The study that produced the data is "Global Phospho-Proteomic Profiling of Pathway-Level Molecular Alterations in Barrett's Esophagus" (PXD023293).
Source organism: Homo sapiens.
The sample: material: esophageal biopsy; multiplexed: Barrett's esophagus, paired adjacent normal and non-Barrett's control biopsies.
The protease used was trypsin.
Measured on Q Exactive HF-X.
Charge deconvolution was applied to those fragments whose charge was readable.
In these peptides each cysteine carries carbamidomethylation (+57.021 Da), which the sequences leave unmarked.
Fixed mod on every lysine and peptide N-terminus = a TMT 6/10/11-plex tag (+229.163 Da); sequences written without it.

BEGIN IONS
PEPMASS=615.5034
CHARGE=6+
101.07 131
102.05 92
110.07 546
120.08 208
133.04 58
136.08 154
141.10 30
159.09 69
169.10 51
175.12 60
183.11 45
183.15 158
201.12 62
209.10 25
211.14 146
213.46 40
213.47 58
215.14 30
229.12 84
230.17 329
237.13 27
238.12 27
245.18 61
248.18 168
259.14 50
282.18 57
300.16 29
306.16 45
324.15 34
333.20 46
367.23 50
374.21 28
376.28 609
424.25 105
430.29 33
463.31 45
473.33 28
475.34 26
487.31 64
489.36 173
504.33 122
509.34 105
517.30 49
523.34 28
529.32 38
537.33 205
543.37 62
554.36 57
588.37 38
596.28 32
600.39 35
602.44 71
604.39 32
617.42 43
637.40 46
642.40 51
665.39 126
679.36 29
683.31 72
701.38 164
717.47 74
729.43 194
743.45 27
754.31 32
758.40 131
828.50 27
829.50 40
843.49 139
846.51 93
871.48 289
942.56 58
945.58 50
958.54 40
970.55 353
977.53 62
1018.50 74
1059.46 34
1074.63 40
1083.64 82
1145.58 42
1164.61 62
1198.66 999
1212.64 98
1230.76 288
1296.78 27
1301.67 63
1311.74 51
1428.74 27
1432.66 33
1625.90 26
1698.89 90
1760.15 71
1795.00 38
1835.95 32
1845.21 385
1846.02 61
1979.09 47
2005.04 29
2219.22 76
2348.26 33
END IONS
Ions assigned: 101.07 -> Q immonium, 102.05 -> E immonium, 110.07 -> H immonium, 120.08 -> F immonium, 136.08 -> Y immonium, 141.10 -> internal-PA-CO, 169.10 -> internal-PA, 183.15 -> internal-LP-CO, 201.12 -> internal-LD-CO, 209.10 -> internal-AH, 211.14 -> internal-LP, 229.12 -> internal-LD, 230.17 -> whole tag, 245.18 -> y(2)(2+), 306.16 -> internal-PAH, 374.21 -> internal-PLY, 376.28 -> y(1), 489.36 -> y(2), 602.44 -> y(3), 679.36 -> internal-PLYPAH, 701.38 -> b(4), 717.47 -> y(4), 754.31 -> internal-PQDFHE, 758.40 -> b(5), 828.50 -> y(5)-H2O, 843.49 -> a(6), 846.51 -> y(5), 871.48 -> b(6), 942.56 -> a(7), 945.58 -> y(6), 970.55 -> b(7), 977.53 -> y(23)(3+), 1074.63 -> y(7), 1083.64 -> b(8), 1198.66 -> b(9), 1311.74 -> b(10), 1698.89 -> y(12), 1835.95 -> y(13)
Sequence: RAEDGIVLDLPLYPAHPQDFHEVEDLIK, secure, 99%
Modified residues: only the fixed ones
Elemental formula: C163[13C]8H265N39[15N]2O49
Mass error: +1.4 ppm
Cleavages seen: 16 of 27
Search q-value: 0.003
Species: Homo sapiens
Observed mass: 3686.977 Da
Stretches of unproven order: R1-D4, P11-A15, P17-H21